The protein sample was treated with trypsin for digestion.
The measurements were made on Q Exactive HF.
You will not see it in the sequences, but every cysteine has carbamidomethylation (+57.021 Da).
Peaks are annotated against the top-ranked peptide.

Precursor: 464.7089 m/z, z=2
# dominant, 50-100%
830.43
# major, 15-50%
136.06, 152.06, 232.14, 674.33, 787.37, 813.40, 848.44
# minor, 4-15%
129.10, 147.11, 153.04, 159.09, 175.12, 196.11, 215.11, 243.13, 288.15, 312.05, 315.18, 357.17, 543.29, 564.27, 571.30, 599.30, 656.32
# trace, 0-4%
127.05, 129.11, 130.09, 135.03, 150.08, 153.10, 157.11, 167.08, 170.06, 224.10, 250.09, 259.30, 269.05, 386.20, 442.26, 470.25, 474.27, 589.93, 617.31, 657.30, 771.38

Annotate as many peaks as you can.
- 175.12: y1 +R
- 232.14: y2 +G
- 474.27: y4 +LE
- 288.15: b2 +RM
- 157.11: y1-H2O
- 215.11: y2-NH3
- 543.29: y5-H3PO4
- 674.33: y6-H3PO4
- 357.17: b3-H3PO4
- 470.25: b4-H3PO4
- 599.30: b5-H3PO4
- 656.32: b6-H3PO4
- 129.11: a1

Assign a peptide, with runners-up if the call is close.
1. RMS[+79.9663]LEGR: 99%

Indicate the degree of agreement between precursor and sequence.
The m/z should be 464.7072 in theory, so the error is +3.8 ppm.

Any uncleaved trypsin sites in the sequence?
Missed sites: 1, after R1.

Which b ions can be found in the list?
b2.